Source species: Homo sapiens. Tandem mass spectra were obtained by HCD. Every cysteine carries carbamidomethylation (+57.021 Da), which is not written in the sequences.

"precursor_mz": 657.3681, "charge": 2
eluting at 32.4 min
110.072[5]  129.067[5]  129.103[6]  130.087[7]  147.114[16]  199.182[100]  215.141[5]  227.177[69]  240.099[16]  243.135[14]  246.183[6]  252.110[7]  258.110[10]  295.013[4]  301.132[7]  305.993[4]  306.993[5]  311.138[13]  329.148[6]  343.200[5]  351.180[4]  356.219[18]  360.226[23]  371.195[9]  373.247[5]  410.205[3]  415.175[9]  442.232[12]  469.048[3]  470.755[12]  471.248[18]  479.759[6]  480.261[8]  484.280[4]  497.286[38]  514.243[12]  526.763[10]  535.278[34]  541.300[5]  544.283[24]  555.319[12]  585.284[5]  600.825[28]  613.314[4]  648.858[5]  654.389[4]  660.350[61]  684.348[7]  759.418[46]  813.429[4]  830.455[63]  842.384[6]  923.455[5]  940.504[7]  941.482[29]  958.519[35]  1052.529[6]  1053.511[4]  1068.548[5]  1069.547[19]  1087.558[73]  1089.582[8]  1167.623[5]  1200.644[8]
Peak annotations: 147.114 y1 +K | 246.183 y2 +V | 360.226 y3 +N | 497.286 y4 +H | 660.350 y5 +Y | 759.418 y6 +V | 830.455 y7 +A | 958.519 y8 +Q | 479.759 y8 2+ | 1087.558 y9 +E | 544.283 y9 2+ | 1200.644 y10 +L | 600.825 y10 2+ | 227.177 b2 +IL | 356.219 b3 +E | 484.280 b4 +Q | 555.319 b5 +A | 654.389 b6 +V | 1068.548 b9 +YHN | 1167.623 b10 +V | 129.103 y1-H2O | 130.087 y1-NH3 | 343.200 y3-NH3 | 480.261 y4-NH3 | 813.429 y7-NH3 | 941.482 y8-NH3 | 471.248 y8-NH3 2+ | 1069.547 y9-H2O | 535.278 y9-H2O 2+ | 199.182 a2 | 648.858 prec-NH3 2+ | 215.141 internal LE-CO | 240.099 internal EQ-H2O | 243.135 internal LE | 252.110 internal HN | 258.110 internal EQ | 301.132 internal YH | 311.138 internal EQA-H2O | 329.148 internal EQA | 351.180 internal HNV | 371.195 internal LEQ | 415.175 internal YHN | 442.232 internal LEQA | 514.243 internal VYHN | 110.072 immonium H
Possible sequences:
* ILEQAVYHNVK [near certain]
Mods: none
Chemical formula: C60H96N16O17
Intensity explained: 89%
Protein: COMM domain-containing protein 10 (COMMD10, Q9Y6G5)
Protein's organism: Homo sapiens
Neutral mass: 1312.722 Da
Order not fixed by the main ion series: none